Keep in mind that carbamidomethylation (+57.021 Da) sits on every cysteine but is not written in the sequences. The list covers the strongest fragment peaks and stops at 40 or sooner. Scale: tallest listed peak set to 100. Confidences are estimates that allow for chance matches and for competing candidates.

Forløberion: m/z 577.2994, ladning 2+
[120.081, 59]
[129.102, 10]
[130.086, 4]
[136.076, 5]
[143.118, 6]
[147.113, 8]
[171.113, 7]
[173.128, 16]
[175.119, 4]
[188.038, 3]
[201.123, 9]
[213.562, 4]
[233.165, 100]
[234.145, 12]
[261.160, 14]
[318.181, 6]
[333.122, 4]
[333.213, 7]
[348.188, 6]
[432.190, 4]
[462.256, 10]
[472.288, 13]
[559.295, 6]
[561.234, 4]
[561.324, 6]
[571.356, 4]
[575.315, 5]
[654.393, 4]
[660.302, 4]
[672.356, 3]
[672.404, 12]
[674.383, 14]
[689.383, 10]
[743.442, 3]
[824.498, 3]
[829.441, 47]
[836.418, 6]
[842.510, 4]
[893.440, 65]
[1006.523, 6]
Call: FIGM[Oxidation]QVEVSK
P(correct): 99%
PTMs: oxidation on M4
Molecular formula: C51H84N12O16S
Error: -0.6 ppm
Bond coverage: 9 of 9
Identified fragments: {"233.165": "a2", "893.440": "y8", "120.081": "imm(F)", "829.441": "y8-CH4SO", "261.160": "b2", "234.145": "y2", "689.383": "y6", "462.256": "y4", "129.102": "y1-H2O", "147.113": "y1", "171.113": "internal-IG", "333.213": "y3", "561.324": "y5", "143.118": "internal-IG-CO", "318.181": "b3", "1006.523": "y9", "836.418": "y7", "333.122": "internal-GM[Oxidation]Q", "432.190": "internal-GM[Oxidation]QV", "130.086": "y1-NH3", "672.356": "y6-NH3"}

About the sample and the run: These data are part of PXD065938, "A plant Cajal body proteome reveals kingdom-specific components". The material is from Nicotiana benthamiana. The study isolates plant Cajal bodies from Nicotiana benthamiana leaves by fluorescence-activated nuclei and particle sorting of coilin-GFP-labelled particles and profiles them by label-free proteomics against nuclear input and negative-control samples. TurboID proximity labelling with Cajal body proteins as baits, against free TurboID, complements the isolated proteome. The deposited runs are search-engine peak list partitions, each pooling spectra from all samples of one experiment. Experimental condition: material: leaf; extract: streptavidin-enriched biotinylated proteins; treatment: biotin labelling; method: Q Exactive HF, top7; pooled peak list. Peptides were produced with trypsin as the protease. Fragments with a clear isotope pattern were recalculated as singly charged ions.